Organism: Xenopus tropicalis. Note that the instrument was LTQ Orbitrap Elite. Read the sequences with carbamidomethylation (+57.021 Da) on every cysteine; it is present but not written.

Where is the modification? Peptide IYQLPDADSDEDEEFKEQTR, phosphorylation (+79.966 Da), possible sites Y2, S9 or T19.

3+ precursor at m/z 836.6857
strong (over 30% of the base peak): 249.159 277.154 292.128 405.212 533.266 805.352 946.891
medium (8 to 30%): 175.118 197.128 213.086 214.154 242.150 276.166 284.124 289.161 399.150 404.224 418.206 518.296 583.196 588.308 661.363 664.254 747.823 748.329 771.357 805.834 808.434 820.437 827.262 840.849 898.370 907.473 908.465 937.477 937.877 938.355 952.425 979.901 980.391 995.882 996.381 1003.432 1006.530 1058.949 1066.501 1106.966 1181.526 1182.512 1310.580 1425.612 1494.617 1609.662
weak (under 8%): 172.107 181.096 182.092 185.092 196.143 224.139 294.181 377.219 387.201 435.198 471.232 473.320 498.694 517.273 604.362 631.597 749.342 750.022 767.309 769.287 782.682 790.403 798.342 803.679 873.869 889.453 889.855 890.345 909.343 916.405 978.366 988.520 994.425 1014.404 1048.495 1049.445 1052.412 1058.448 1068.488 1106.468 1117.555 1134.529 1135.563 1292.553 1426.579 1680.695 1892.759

The assignment to S9 agrees with b(2) at 277.154, b(3) at 405.212 and y(16)++ at 995.882, while the assignment to Y2 does not. The modification must be on S9, not on T19, to fit y(4) at 533.266, y(6) at 808.434 and y(8) at 1066.501. The site of modification is S9; the peptide is IYQLPDADS[+79.9663]DEDEEFKEQTR.

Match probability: 0.99
Marked peaks:
y(1)	175.12
int(PD-CO)	185.09
int(PD)	213.09
int(QL-CO)	214.15
int(QL)	242.15
a(2)	249.16
y(2)	276.17
b(2)	277.15
int(PDA)	284.12
int(YQ)	292.13
a(3)	377.22
b(3)-H2O	387.20
int(PDAD)	399.15
y(3)	404.22
b(3)	405.21
b(4)	518.30
y(4)	533.27
y(5)	661.36
y(12)-H3PO4++	747.82
y(12)-H3PO4++ iso1	748.33
y(6)	808.43
y(14)-H3PO4++	840.85
y(15)-H3PO4++	898.37
y(7)	937.48
y(15)-H2O++	938.36
y(16)-H3PO4++	946.89
y(16)++	995.88
y(16)++ iso1	996.38
y(17)-H3PO4++	1003.43
y(8)-H2O	1048.50
y(17)++	1052.41
y(8)	1066.50
y(9)	1181.53
y(9) iso1	1182.51
y(10)-H2O	1292.55
y(10)	1310.58
y(11)	1425.61
y(12)-H3PO4	1494.62
y(13)-H3PO4	1609.66
y(14)-H3PO4	1680.70
y(16)-H3PO4	1892.76